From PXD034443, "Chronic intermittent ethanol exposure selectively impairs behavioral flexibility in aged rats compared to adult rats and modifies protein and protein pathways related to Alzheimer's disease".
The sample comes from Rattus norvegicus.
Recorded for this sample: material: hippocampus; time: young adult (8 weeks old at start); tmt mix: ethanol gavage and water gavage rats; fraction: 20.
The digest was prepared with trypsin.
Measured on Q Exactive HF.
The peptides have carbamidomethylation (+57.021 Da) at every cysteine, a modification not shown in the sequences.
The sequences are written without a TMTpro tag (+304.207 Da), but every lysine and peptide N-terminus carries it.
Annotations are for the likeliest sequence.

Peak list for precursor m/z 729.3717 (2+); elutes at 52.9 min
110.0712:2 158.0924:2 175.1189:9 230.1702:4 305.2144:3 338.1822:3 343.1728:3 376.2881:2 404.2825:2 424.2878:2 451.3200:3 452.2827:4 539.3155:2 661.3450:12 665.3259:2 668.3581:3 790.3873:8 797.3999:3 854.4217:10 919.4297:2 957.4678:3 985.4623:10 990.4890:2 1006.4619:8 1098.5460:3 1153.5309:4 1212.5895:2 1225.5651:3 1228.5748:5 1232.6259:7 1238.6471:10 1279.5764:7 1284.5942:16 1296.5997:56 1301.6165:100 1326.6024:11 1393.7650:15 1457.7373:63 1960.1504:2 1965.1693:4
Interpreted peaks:
y1: 175.1189
y6: 661.3450
y7: 790.3873
y8: 919.4297
y9: 1006.4619
b1: 452.2827
b2: 539.3155
b3: 668.3581
b4: 797.3999
b5: 854.4217
b6: 985.4623
b7: 1098.5460
b8: 1212.5895
y1-NH3: 158.0924
y3-NH3: 343.1728
a1: 424.2878
a6: 957.4678
p: 1457.7373
tag ion: 305.2144
Assignment: FSEEGMINAR, probability 99%
Elemental formula: C56[13C]7H101N15[15N]2O20S
Calculated mass: 1456.7305 Da
Mass error: -1.1 ppm
Matched intensity: 37%
Bonds covered: 9 of 9
From protein: Teneurin-2 (Tenm2, Q9R1K2)
Protein positions: 2079-2088
Protein's organism: Rattus norvegicus
Precursor neutral mass: 1456.729 Da
Residues whose order the peaks leave open: none